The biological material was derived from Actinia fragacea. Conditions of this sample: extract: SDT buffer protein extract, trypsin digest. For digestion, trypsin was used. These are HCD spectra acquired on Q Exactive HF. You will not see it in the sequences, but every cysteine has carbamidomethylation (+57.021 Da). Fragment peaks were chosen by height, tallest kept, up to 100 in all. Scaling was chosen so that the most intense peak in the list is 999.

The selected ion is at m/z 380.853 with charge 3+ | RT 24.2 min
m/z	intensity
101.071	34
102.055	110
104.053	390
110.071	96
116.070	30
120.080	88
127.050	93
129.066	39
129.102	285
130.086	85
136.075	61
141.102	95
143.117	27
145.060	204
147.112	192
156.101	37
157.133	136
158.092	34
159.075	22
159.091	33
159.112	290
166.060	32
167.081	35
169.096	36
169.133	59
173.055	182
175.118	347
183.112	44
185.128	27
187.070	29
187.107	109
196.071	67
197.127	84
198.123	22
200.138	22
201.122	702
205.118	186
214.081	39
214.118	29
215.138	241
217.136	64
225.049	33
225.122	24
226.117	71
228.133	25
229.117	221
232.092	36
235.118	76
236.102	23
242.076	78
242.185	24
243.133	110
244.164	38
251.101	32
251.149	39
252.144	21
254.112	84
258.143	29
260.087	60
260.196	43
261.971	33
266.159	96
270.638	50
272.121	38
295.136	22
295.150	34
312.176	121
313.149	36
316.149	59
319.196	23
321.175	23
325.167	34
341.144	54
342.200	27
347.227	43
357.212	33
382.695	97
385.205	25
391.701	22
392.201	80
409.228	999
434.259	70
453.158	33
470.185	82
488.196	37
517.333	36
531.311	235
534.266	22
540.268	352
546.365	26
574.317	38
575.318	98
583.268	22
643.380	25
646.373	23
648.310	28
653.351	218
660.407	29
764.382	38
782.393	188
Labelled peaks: 175.118 (y1 +R); 312.176 (y2 +H); 409.228 (y3 +P); 205.118 (y3^2); 540.268 (y4 +M); 270.638 (y4^2); 653.351 (y5 +I); 782.393 (y6 +E); 391.701 (y6^2); 173.055 (b2 +DG); 260.087 (b3 +S); 488.196 (b5 +VE); 158.092 (y1-17); 295.150 (y2-17); 392.201 (y3-17); 764.382 (y6-18); 382.695 (y6-18^2); 242.076 (b3-18); 341.144 (b4-18); 470.185 (b5-18); 583.268 (b6-18); 145.060 (a2); 232.092 (a3); 159.112 (int SV-28); 169.096 (int SV-18); 187.107 (int SV); 201.122 (int VE-28); 215.138 (int EI-28); 225.122 (int EI-18); 229.117 (int VE); 235.118 (int PH); 243.133 (int EI); 316.149 (int SVE); 342.200 (int VEI); 102.055 (immonium E); 104.053 (immonium M); 110.071 (immonium H)
Candidate: DGSVEIMPHR
Probability correct: 0.99
Alternatives: -
Chemical formula: C47H77N15O16S
Bonds covered: 8 of 9
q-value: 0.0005
Source protein: Alpha-mannosidase (LOC116289045, A0A6P8HGV7)
Residues the ladder does not order: D1-G2